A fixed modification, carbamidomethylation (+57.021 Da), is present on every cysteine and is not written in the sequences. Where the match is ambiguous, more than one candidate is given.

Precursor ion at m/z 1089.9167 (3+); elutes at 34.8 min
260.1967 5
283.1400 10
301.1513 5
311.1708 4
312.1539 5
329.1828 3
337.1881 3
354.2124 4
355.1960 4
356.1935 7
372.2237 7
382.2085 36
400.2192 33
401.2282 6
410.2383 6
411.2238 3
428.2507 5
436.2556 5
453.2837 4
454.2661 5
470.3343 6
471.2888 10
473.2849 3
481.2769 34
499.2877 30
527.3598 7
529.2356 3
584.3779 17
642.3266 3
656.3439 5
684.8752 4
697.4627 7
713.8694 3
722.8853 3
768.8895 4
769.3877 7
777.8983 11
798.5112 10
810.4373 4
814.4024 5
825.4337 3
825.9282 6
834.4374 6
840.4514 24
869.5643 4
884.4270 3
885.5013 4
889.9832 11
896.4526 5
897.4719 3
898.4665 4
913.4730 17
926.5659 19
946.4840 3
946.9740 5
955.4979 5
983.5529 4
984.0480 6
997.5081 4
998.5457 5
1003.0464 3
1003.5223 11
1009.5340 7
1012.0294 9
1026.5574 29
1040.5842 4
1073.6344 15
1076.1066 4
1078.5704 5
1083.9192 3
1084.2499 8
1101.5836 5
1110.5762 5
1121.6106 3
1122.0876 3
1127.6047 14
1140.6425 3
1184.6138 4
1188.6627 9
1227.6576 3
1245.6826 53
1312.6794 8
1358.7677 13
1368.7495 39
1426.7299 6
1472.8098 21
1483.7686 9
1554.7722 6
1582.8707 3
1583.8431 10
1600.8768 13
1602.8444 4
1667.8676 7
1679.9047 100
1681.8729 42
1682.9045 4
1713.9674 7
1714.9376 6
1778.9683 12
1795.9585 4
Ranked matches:
1. QIREEGTVITGQNQLQNLGDFGATLGGPILK - confident
Mods: none
Formula: C142H235N41O47
Calculated mass: 3266.7259 Da
Error: +0.7 ppm
Share of listed intensity explained: 44%
Species: Myxococcus xanthus
Order taken from the database: Q1-E5, G6-T7, G22-A23, P28-I29, L30-K31
Fragment ions:
  260.1967 y_2
  329.1828 internal-TLGG
  356.1935 internal-NQL
  470.3343 y_4
  527.3598 y_5
  584.3779 y_6
  656.3439 b_5
  697.4627 y_7
  713.8694 b_13^2
  768.8895 b_14-H2O^2
  769.3877 b_14-NH3^2
  777.8983 b_14^2
  798.5112 y_8
  814.4024 b_7
  825.4337 b_15-H2O^2
  825.9282 b_15-NH3^2
  834.4374 b_15^2
  896.4526 b_8-NH3
  898.4665 b_16^2
  913.4730 b_8
  926.5659 y_10
  946.4840 b_17-H2O^2
  946.9740 b_17-NH3^2
  955.4979 b_17^2
  1003.5223 b_18-NH3^2
  1009.5340 b_9-NH3
  1012.0294 b_18^2
  1026.5574 b_9
  1073.6344 y_11
  1083.9192 precursor-H2O^3
  1084.2499 precursor-NH3^3
  1110.5762 b_10-NH3
  1127.6047 b_10
  1184.6138 b_11
  1188.6627 y_12
  1227.6576 y_24^2
  1245.6826 y_13
  1312.6794 b_12
  1358.7677 y_14
  1426.7299 b_13
  1472.8098 y_15
  1554.7722 b_14
  1582.8707 y_16-H2O
  1583.8431 y_16-NH3
  1600.8768 y_16
  1667.8676 b_15
  1713.9674 y_17
Probable co-eluting peptide: AGATVVPVDPGLSEAELVNIAR/2 at m/z 1089.59, with b_4 301.1513, b_5 400.2192, y_4 473.2849, b_6 499.2877, b_9 810.4373, y_10 1101.5836, y_13 1368.7495, y_14 1483.7686, y_16 1679.9047, y_17 1778.9683

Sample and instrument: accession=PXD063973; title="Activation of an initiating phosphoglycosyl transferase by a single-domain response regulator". Taxonomy: Myxococcus xanthus DK 1622. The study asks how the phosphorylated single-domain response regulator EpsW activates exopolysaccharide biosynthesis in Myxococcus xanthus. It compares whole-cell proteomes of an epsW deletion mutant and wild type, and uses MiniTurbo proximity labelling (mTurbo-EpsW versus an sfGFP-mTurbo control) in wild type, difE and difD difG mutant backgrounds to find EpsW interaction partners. Cleaved with trypsin. Run on Orbitrap Exploris 480, fragmented with HCD.